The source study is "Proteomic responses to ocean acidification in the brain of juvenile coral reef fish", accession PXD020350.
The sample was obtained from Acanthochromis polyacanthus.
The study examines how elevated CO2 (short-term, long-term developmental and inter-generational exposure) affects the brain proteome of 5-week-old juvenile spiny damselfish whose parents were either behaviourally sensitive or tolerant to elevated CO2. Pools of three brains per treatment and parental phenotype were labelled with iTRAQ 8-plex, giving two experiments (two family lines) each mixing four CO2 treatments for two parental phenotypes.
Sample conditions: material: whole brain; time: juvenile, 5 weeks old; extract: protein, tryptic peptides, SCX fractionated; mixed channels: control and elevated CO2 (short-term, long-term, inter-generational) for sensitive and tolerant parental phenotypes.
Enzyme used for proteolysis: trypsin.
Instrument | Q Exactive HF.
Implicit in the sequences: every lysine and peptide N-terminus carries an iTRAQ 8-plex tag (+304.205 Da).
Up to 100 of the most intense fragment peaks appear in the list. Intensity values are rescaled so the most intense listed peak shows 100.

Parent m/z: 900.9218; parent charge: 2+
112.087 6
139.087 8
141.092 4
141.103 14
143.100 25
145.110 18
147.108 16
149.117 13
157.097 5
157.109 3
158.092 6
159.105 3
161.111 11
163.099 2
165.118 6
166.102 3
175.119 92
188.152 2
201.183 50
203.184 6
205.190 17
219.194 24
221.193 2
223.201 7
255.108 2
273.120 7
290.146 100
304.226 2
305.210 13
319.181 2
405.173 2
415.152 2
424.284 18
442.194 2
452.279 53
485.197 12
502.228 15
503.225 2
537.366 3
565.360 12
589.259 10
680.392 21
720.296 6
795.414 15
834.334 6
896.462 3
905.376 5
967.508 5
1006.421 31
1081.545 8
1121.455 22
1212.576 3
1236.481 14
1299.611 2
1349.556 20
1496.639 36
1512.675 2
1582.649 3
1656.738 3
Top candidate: FLDDTANMSPDDR (very strong, 99%)
Molecular formula: C68[13C]7H117N20[15N]O28S; Calculated mass: 1799.8303 Da; Precursor error: -0.7 ppm; Cleavages seen: 12 of 12; Order not shown by the fragments: none
Matched peaks:
175.119 y1
290.146 y2
405.173 y3
502.228 y4
589.259 y5
720.296 y6
834.334 y7
905.376 y8
1006.421 y9
1121.455 y10
1236.481 y11
1349.556 y12
452.279 b1
565.360 b2
680.392 b3
795.414 b4
896.462 b5
967.508 b6
1081.545 b7
1212.576 b8
1299.611 b9
157.109 y1-H2O
158.092 y1-NH3
273.120 y2-NH3
485.197 y4-NH3
424.284 a1
537.366 a2
112.087 immonium R-NH3
305.210 tag ion